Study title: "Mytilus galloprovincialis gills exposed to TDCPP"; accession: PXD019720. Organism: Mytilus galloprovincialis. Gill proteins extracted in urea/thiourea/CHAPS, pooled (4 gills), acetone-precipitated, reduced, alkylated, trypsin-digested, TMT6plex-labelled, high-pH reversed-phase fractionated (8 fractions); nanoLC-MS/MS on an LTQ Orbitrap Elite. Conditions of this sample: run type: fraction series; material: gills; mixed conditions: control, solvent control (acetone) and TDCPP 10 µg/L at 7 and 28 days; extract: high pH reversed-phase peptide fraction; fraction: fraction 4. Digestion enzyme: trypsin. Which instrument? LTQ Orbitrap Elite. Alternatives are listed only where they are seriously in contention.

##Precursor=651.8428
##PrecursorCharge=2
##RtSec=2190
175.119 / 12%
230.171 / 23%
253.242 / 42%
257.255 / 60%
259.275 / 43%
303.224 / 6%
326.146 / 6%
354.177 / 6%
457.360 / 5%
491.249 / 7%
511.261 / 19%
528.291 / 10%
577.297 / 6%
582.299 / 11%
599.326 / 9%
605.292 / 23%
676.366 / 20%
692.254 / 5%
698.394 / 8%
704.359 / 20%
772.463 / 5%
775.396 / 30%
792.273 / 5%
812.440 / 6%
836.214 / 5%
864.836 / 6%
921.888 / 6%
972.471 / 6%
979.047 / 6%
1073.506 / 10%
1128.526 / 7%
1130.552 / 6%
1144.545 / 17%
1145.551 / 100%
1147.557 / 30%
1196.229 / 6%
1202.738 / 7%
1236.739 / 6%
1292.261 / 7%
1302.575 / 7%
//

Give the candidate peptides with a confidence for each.
[TMT6plex]-TC[Carbamidomethyl]NVAPAGQR
ID confidence: confident

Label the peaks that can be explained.
175.119: y1
230.171: whole tag
303.224: a1
354.177: int PAGQ
491.249: b2
511.261: y5-17
528.291: y5
577.297: a3
582.299: y6-17
599.326: y6
605.292: b3
676.366: a4
698.394: y7
704.359: b4
775.396: b5
812.440: y8
972.471: y9

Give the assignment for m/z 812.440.
mz=812.440; ion=y8; description=the last 8 residues (NVAPAGQR), charge 1+

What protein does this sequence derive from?
ADAM17 membrane-proximal domain-containing protein (AM593_03855, A0A3L5TSX0), residues 8 to 17.